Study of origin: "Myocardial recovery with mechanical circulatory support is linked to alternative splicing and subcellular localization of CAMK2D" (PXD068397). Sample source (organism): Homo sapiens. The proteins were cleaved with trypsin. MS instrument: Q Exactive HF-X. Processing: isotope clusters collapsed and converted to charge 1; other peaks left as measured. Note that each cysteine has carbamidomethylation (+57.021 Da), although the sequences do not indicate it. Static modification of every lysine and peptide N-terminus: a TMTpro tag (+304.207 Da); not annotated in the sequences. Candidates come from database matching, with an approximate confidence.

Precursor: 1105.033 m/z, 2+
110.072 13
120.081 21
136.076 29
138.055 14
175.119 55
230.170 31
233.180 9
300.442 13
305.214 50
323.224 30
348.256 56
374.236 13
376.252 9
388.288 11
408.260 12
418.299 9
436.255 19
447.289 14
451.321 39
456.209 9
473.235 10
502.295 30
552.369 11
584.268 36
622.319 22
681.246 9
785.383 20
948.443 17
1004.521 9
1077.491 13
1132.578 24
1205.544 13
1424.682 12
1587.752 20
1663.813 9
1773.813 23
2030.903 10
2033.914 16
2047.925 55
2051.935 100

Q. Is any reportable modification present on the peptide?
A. No, there is none to report.

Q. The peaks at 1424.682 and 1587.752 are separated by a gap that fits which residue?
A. The spacing comes out at 163.070. That corresponds to tyrosine (Y), residue mass 163.063.

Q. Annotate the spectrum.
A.
y1 +R 175.119
y8 1004.521
y9 +Q 1132.578
y11 +YE 1424.682
y12 +Y 1587.752
y14 +GE 1773.813
b1 +M 436.255
b3 +GE 622.319
b4 +Y 785.383
b5 +Y 948.443
b6 +E 1077.491
b7 +Q 1205.544
a1 408.260
F immonium 120.081
Y immonium 136.076
intact tag 305.214

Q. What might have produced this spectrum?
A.
1. MGEYYEQYSAYVFVR, 0.99